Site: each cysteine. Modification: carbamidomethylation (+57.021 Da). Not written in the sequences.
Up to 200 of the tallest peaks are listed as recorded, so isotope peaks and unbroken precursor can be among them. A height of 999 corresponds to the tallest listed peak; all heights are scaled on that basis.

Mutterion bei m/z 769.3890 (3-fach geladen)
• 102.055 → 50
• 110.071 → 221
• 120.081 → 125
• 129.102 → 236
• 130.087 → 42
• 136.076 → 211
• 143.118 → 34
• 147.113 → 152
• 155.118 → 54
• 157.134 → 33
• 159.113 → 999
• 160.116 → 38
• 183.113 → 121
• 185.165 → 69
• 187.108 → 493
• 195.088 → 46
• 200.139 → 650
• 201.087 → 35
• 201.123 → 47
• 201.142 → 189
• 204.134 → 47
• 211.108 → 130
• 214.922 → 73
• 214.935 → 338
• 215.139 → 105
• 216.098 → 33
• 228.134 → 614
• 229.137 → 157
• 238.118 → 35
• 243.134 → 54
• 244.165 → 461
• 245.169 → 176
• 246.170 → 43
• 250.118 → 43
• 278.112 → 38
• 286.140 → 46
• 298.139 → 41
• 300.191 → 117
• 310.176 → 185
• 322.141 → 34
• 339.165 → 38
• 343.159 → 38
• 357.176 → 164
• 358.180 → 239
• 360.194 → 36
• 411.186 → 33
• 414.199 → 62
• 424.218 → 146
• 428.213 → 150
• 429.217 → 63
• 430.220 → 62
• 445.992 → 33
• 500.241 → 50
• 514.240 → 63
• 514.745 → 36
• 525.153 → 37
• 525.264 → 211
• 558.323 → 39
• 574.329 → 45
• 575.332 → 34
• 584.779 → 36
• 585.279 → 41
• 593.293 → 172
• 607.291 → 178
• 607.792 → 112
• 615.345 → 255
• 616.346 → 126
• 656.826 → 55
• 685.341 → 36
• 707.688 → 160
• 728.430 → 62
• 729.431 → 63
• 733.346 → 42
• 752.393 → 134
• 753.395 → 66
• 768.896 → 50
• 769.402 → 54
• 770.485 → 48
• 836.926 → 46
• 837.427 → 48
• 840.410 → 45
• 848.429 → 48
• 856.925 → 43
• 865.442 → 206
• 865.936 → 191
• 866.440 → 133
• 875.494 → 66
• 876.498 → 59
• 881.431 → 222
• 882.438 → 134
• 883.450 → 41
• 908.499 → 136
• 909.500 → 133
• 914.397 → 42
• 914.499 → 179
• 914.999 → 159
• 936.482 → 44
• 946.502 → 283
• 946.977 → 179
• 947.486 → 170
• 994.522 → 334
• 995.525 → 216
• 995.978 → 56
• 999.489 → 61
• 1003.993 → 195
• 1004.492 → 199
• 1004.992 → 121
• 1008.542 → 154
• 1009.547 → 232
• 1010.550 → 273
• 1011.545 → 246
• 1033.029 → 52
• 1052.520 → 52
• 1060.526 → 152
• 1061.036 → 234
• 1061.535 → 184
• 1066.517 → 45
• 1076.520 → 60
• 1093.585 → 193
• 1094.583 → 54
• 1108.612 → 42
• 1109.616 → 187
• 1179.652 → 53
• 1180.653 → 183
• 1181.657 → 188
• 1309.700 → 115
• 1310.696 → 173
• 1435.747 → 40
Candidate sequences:
1. SVLNYGHTFGHVIENLTNYK 99%
Theoretical neutral mass: 2305.1491 Da
Error: -1.7 ppm
Share of listed intensity explained: 44%
Measured neutral mass: 2305.145 Da
Peak annotations: imm(E) at 102.06 | imm(H) at 110.07 | imm(F) at 120.08 | y1-H2O+ at 129.10 | y1-NH3+ at 130.09 | imm(Y) at 136.08 | y1+ at 147.11 | a2+ at 159.11 | a2+ isotope at 160.12 | b2+ at 187.11 | b3+ at 300.19 | y2+ at 310.18 | internal-IEN-H2O at 339.17 | internal-IEN at 357.18 | y3+ at 424.22 | y4+ at 525.26 | b11++ at 607.29 | b11++ isotope at 607.79 | b12++ at 656.83 | y6+ at 752.39 | y6+ isotope at 753.40 | y14++ at 836.93 | y14++ isotope at 837.43 | y15-NH3++ at 856.93 | y15++ at 865.44 | y15++ isotope at 865.94 | y15++ 2nd isotope at 866.44 | y7+ at 881.43 | y7+ isotope at 882.44 | y16++ at 946.98 | y16++ isotope at 947.49 | y8+ at 994.52 | y8+ isotope at 995.53 | y17++ at 1003.99 | y17++ isotope at 1004.49 | y17++ 2nd isotope at 1004.99 | y18++ at 1060.53 | y18++ isotope at 1061.04 | y18++ 2nd isotope at 1061.54 | b10+ at 1076.52 | y9+ at 1093.59 | y9+ isotope at 1094.58

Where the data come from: The material is from Nautilia sp. PV-1. Experimental condition: strain: PV-1; material: cells; genome: NZ_CP026530. Protease used: trypsin. Mass spectrometer used: Q Exactive HF.